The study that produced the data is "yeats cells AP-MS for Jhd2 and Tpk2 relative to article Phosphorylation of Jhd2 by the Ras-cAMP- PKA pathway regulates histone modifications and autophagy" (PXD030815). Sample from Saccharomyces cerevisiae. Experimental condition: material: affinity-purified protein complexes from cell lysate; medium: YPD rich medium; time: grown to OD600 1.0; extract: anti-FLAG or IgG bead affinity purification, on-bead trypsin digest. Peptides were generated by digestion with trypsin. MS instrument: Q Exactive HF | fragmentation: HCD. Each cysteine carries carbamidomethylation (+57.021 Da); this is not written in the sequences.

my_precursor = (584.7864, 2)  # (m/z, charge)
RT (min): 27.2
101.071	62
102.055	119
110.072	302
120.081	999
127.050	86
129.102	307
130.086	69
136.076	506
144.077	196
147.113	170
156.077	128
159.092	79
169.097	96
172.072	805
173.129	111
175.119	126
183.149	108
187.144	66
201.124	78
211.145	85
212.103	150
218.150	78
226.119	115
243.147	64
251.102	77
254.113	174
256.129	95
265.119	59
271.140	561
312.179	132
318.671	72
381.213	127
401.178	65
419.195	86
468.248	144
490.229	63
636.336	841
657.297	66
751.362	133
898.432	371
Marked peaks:
| m/z | ion |
|---|---|
| 147.113 | y1 |
| 218.150 | y2 |
| 381.213 | y3 |
| 468.248 | y4 |
| 636.336 | y6 |
| 318.671 | y6++ |
| 751.362 | y7 |
| 898.432 | y8 |
| 172.072 | b2 |
| 271.140 | b3 |
| 129.102 | y1-H2O |
| 130.086 | y1-NH3 |
| 201.124 | y2-NH3 |
| 254.113 | b3-NH3 |
| 401.178 | b4-NH3 |
| 144.077 | a2 |
| 243.147 | a3 |
| 169.097 | internal PA |
| 251.102 | internal SY |
| 256.129 | internal PAS |
| 419.195 | internal GVFD |
| 490.229 | internal PASYA |
| 120.081 | imm F |
| 136.076 | imm Y |
Interpretation: NGVFDPASYAK
P(correct): 99%
Elemental formula: C53H77N13O17
Calculated monoisotopic mass: 1167.5560 Da
Precursor error: +1.9 ppm
Cleavages seen: 8 of 10
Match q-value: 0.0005
Protein: Large ribosomal subunit protein eL22A (RPL22A, P05749)
Protein positions: 25-35
Organism: Saccharomyces cerevisiae
Termini: one end was not made by the enzyme